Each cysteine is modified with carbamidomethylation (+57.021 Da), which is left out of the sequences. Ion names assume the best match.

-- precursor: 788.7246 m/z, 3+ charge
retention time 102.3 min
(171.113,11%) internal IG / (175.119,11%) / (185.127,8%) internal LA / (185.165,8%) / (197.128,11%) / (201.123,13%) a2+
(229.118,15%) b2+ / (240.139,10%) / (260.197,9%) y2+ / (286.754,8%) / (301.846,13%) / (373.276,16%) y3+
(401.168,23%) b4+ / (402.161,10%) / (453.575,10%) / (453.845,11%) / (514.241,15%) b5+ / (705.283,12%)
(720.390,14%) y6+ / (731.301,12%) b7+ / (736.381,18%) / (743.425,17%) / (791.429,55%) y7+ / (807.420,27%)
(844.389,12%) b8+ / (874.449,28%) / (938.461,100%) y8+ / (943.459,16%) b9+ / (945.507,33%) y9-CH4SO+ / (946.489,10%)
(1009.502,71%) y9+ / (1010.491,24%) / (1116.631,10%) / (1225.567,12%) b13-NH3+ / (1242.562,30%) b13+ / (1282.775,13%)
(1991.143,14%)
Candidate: LDGDIGCLVNGAGLAM[Oxidation]ATMDIIK - 0.55; or LDGDIGCLVNGAGLAMATM[Oxidation]DIIK - 0.45
Protein match: Succinate--CoA ligase [ADP-forming] subunit beta, mitochondrial (SMACR_00014, A0A8S8ZFW9)
Position in protein: 298-320
Organism: Sordaria macrospora
Measured neutral mass: 2363.152 Da

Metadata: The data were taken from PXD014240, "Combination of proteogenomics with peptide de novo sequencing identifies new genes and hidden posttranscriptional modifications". The sample comes from Sordaria macrospora. Conditions of this sample: strain: R19027 (wild type); genotype: wild type; genome: PRJNA391581; material: mycelium; time: 7 days; medium: BMM liquid medium; method: trypsin digestion, pH 8. For digestion, trypsin was used.